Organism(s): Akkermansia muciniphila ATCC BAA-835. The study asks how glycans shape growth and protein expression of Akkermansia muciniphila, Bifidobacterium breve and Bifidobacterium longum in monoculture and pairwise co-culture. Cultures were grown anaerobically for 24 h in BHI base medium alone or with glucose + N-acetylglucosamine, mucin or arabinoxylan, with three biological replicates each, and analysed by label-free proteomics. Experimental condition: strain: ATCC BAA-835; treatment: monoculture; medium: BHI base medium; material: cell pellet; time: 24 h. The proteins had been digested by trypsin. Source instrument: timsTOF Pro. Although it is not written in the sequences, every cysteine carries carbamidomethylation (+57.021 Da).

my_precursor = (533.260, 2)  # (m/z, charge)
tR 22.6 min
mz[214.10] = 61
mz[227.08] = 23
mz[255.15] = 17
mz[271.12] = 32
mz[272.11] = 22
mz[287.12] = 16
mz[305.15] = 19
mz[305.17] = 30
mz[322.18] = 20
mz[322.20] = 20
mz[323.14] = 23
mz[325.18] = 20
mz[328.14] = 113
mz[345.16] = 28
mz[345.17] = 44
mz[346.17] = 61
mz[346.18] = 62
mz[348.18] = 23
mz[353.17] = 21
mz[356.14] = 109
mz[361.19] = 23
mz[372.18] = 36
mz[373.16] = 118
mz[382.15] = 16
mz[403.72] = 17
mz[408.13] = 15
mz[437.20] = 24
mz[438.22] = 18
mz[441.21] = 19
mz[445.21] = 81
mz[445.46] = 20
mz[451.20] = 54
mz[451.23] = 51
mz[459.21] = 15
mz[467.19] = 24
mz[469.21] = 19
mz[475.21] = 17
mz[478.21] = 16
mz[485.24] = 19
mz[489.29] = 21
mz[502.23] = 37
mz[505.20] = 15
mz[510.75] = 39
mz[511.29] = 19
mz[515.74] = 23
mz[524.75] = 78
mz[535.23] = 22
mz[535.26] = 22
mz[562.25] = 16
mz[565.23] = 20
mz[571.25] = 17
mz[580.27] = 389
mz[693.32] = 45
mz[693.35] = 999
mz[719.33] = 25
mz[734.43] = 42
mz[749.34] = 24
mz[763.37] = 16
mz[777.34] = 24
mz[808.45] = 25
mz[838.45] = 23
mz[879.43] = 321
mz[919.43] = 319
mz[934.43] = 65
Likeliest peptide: WWLEEFR
Assignment confidence: 0.99
Modifications: none; Calculated monoisotopic mass: 1064.5080 Da; Share of listed intensity explained: 52%; Backbone bonds with an ion: 5 of 6; Source protein: 1,4-alpha-glucan branching enzyme (Amuc_1751, B2UML3); Position in protein: 320-326; Observed mass: 1064.505 Da; Order not fixed by the main ion series: F6-R7
What each peak is:
mz[214.10] = 61 <?>
mz[227.08] = 23 <?>
mz[255.15] = 17 <?>
mz[271.12] = 32 <?>
mz[272.11] = 22 <?>
mz[287.12] = 16 <?>
mz[305.15] = 19 <?>
mz[305.17] = 30 <y2-NH3>
mz[322.18] = 20 <y2>
mz[322.20] = 20 <?>
mz[323.14] = 23 <?>
mz[325.18] = 20 <?>
mz[328.14] = 113 <?>
mz[345.16] = 28 <?>
mz[345.17] = 44 <a2>
mz[346.17] = 61 <?>
mz[346.18] = 62 <?>
mz[348.18] = 23 <?>
mz[353.17] = 21 <?>
mz[356.14] = 109 <?>
mz[361.19] = 23 <?>
mz[372.18] = 36 <internal LEE>
mz[373.16] = 118 <b2>
mz[382.15] = 16 <?>
mz[403.72] = 17 <?>
mz[408.13] = 15 <?>
mz[437.20] = 24 <?>
mz[438.22] = 18 <?>
mz[441.21] = 19 <?>
mz[445.21] = 81 <?>
mz[445.46] = 20 <?>
mz[451.20] = 54 <?>
mz[451.23] = 51 <y3>
mz[459.21] = 15 <?>
mz[467.19] = 24 <?>
mz[469.21] = 19 <?>
mz[475.21] = 17 <?>
mz[478.21] = 16 <?>
mz[485.24] = 19 <?>
mz[489.29] = 21 <?>
mz[502.23] = 37 <?>
mz[505.20] = 15 <?>
mz[510.75] = 39 <?>
mz[511.29] = 19 <?>
mz[515.74] = 23 <?>
mz[524.75] = 78 <p-NH3²⁺>
mz[535.23] = 22 <?>
mz[535.26] = 22 <?>
mz[562.25] = 16 <y4-H2O>
mz[565.23] = 20 <?>
mz[571.25] = 17 <?>
mz[580.27] = 389 <y4>
mz[693.32] = 45 <?>
mz[693.35] = 999 <y5>
mz[719.33] = 25 <?>
mz[734.43] = 42 <?>
mz[749.34] = 24 <?>
mz[763.37] = 16 <?>
mz[777.34] = 24 <?>
mz[808.45] = 25 <?>
mz[838.45] = 23 <?>
mz[879.43] = 321 <y6>
mz[919.43] = 319 <?>
mz[934.43] = 65 <?>